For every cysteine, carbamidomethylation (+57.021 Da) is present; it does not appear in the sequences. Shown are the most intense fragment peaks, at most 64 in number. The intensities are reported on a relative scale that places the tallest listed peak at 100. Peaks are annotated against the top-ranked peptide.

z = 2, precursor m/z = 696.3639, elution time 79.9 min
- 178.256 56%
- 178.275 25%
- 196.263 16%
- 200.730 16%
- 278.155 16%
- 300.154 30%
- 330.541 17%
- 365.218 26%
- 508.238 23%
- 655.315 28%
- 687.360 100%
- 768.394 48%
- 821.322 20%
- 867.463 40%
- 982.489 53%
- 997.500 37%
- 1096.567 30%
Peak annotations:
  278.16 y2
  300.15 ALD internal
  508.24 b5-NH3
  655.32 y5
  687.36 precursor-H2O^2
  768.39 y6
  867.46 y7
  982.49 y8
  997.50 b9-H2O
  1096.57 b10-H2O
Possible identities:
1. QPALDVLYDVMK: strong, 90%
Modified residues: none
Calculated mass: 1390.7166 Da
Precursor mass error: -2.4 ppm
Intensity explained: 70%
Protein's organism: Mus musculus
Observed mass: 1390.713 Da
Order taken from the database: Q1-L4, Y8-V10, M11-K12

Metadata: Taxonomy: Mus musculus. 80S monosomes isolated; proteins extracted in urea buffer, trypsin digested, desalted on tC18 Sep-Pak; nanoLC (Easy-nLC 1200, PepMap C18 trap and 25 cm analytical column) coupled to Orbitrap Fusion Lumos. Experimental condition: material: liver; time: adult; extract: 80S ribosome (monosome) proteins. The digest was prepared with trypsin. The measurements used Orbitrap Fusion Lumos as the mass spectrometer and HCD for fragmentation.